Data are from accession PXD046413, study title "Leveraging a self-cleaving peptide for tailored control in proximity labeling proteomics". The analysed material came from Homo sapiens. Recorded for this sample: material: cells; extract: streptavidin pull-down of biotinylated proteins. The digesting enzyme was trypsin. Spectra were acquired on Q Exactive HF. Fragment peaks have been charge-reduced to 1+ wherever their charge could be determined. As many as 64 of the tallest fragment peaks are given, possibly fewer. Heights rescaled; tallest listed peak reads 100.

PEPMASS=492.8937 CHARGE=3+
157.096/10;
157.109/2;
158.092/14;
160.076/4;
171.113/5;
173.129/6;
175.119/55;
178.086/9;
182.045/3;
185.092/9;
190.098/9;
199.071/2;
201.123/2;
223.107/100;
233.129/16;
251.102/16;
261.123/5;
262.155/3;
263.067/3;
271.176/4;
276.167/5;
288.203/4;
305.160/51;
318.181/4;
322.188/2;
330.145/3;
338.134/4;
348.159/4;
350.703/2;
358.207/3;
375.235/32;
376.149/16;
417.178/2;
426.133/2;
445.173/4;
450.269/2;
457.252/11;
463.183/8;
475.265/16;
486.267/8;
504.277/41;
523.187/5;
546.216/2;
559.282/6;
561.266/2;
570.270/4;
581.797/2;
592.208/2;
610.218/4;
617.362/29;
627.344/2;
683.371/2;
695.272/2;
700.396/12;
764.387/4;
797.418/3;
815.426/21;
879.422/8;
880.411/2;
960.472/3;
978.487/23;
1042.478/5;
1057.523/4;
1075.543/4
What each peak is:
157.10,int(SP-CO)
157.11,y1-H2O
158.09,y1-NH3
173.13,int(SI-CO)
175.12,y1
185.09,int(SP)
201.12,int(SI)
223.11,a2
233.13,int(PY-CO)
251.10,b2
261.12,int(PY)
263.07,int(DM(+15.99))
271.18,y2-NH3
288.20,y2
338.13,b3
358.21,y3-NH3
375.24,y3
376.15,int(PYD)
417.18,b4-H2O
426.13,int(YDM(+15.99))
463.18,int(SPYD)
486.27,y4-H2O
504.28,y4
523.19,int(PYDM(+15.99))
561.27,y9-H2O++
570.27,y9++
617.36,y5
695.27,b6-H2O
700.40,y6-CH4SO
764.39,y6
815.43,y7-CH4SO
879.42,y7
978.49,y8-CH4SO
1042.48,y8
1075.54,y9-CH4SO
Candidate sequences:
1. SYSPYDM(+15.99)LESIR, almost certain
Modified residues: oxidation on M7
Theoretical neutral mass: 1475.6602 Da
Intensity explained: 74%
Observed mass: 1475.659 Da
Order taken from the database: S1-Y2